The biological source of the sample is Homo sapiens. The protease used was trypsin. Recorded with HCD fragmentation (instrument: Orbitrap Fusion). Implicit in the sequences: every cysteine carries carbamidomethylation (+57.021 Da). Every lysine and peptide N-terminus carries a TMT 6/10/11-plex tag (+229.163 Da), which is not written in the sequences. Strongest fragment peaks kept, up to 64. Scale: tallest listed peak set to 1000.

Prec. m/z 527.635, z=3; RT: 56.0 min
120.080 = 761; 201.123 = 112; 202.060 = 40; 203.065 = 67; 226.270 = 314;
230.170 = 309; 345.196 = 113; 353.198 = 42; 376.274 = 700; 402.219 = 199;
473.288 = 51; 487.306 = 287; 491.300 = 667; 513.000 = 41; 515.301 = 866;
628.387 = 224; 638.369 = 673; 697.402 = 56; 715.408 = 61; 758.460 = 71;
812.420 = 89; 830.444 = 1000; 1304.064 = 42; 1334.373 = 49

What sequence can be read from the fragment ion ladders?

From precursor m/z 527.635 and charge 3+, the neutral mass comes to 1579.883 Da.

y series read C-terminus first; origin at water plus a proton (19.018):
y1 376.274: +357.256 = K(+229.16)
y2 491.300: +115.026 = D
y3 638.369: +147.069 = F
Difference between MH+ and the last y ion: 942.52 = an open gap

The b series goes from the N-terminus, and its starting value is a proton (1.007):
b1 345.196: +344.189 = D with the terminal +229.16
b2 402.219: +57.023 = G
b3 515.301: +113.082 = L/I
b4 628.387: +113.086 = L/I
b6 830.444: +202.057 = perhaps D + S (order unknown)

The complement of y 638.369 lies 113.08 from b 830.444: L/I

From these steps alone: DGLL<gap 202.057>LFDK. Mass does not tell L from I, so L stands for either.

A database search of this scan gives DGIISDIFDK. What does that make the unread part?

Gap 202.057 -> SD (202.059)
Calculated mass 1579.886 Da; observed 1579.883 Da.

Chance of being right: 99%
Identified fragments: 120.08 immonium F, 201.12 internal IS, 203.07 internal SD, 230.17 tag ion, 345.20 b1, 376.27 y1, 402.22 b2, 473.29 y2-H2O, 487.31 a3, 491.30 y2, 515.30 b3, 628.39 b4, 638.37 y3, 697.40 b5-H2O, 830.44 b6